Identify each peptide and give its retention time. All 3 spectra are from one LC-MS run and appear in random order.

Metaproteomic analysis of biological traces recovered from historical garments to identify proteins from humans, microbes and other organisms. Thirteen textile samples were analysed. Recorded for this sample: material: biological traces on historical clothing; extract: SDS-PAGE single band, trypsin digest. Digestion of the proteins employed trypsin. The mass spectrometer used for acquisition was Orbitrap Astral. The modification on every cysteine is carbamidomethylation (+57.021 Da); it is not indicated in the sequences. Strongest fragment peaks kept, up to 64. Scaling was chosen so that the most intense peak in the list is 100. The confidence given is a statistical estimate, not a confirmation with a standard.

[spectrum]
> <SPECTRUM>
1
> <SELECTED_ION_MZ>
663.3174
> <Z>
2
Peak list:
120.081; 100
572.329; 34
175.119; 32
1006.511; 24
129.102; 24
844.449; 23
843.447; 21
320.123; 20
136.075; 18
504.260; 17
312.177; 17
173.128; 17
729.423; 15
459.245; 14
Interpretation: DGFYDGVIFHR
How sure: near certain
Fragment matches:
| m/z | ion |
|---|---|
| 120.081 | F immonium |
| 136.075 | Y immonium |
| 175.119 | y(1) |
| 312.177 | y(2) |
| 320.123 | b(3) |
| 459.245 | y(3) |
| 572.329 | y(4) |
| 843.447 | y(7) |
| 844.449 | y(7) isotope |
| 1006.511 | y(8) |
Eluted at 26.3 min

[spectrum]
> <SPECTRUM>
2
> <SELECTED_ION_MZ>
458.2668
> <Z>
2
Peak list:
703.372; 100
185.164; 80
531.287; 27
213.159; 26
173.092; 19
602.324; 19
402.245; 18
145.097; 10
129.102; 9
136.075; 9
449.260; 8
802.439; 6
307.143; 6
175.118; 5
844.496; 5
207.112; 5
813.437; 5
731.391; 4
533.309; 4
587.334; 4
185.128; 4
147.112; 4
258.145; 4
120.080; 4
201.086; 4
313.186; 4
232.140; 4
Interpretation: LVTAEGLGR
How sure: near certain
Fragment matches:
| m/z | ion |
|---|---|
| 145.097 | internal TA-28 |
| 173.092 | internal TA |
| 175.118 | y(1) |
| 185.164 | a(2) |
| 201.086 | internal AE |
| 213.159 | b(2) |
| 232.140 | y(2) |
| 402.245 | y(4) |
| 449.260 | parent-18^2+ |
| 531.287 | y(5) |
| 602.324 | y(6) |
| 703.372 | y(7) |
| 802.439 | y(8) |
Eluted at 17.5 min

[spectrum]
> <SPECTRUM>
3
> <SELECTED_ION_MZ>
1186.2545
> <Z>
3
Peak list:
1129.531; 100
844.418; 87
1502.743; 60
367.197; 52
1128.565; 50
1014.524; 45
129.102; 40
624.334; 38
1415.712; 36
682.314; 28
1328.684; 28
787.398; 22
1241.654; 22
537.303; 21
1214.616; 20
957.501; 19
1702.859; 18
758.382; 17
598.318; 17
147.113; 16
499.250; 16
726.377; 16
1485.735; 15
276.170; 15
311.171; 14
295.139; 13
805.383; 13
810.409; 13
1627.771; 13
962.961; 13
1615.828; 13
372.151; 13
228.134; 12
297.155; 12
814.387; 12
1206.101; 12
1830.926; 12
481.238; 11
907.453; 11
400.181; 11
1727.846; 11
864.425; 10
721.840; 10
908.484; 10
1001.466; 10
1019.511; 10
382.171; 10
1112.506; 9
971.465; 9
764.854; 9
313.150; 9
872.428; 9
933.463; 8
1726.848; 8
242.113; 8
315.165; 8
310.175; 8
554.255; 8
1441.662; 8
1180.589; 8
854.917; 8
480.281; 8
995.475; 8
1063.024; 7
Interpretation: GDFKPNVNEQPGSASVVQSISSSLNGIGYSGIGYK
How sure: near certain
Fragment matches:
| m/z | ion |
|---|---|
| 129.102 | y(1)-18 |
| 147.113 | y(1) |
| 228.134 | internal VQ |
| 242.113 | internal PGS |
| 276.170 | internal FK |
| 297.155 | internal VQS-18 |
| 310.175 | y(2) |
| 311.171 | internal PNV |
| 313.150 | internal PGSA |
| 315.165 | internal VQS |
| 367.197 | y(3) |
| 372.151 | internal NEQ |
| 400.181 | internal PGSAS |
| 480.281 | y(4) |
| 499.250 | y(10)-17^2+ |
| 537.303 | y(5) |
| 554.255 | internal PNVNE |
| 624.334 | y(6) |
| 682.314 | internal PNVNEQ |
| 758.382 | b(7) |
| 764.854 | b(15)^2+ |
| 787.398 | y(7) |
| 805.383 | b(16)-18^2+ |
| 814.387 | b(16)^2+ |
| 844.418 | y(8) |
| 854.917 | b(17)-18^2+ |
| 872.428 | b(8) |
| 907.453 | y(18)-17^2+ |
| 957.501 | y(9) |
| 962.961 | b(19)-17^2+ |
| 971.465 | b(19)^2+ |
| 1001.466 | b(9) |
| 1014.524 | y(10) |
| 1112.506 | b(10)-17 |
| 1128.565 | y(11) |
| 1129.531 | b(10) |
| 1180.589 | parent-17^3+ |
| 1206.101 | b(24)-18^2+ |
| 1214.616 | y(25)^2+ |
| 1241.654 | y(12) |
| 1328.684 | y(13) |
| 1415.712 | y(14) |
| 1441.662 | b(14) |
| 1502.743 | y(15) |
| 1615.828 | y(16) |
| 1627.771 | b(16) |
| 1702.859 | y(17) |
| 1726.848 | b(17) |
| 1727.846 | b(17) isotope |
| 1830.926 | y(18) |
Eluted at 30.9 min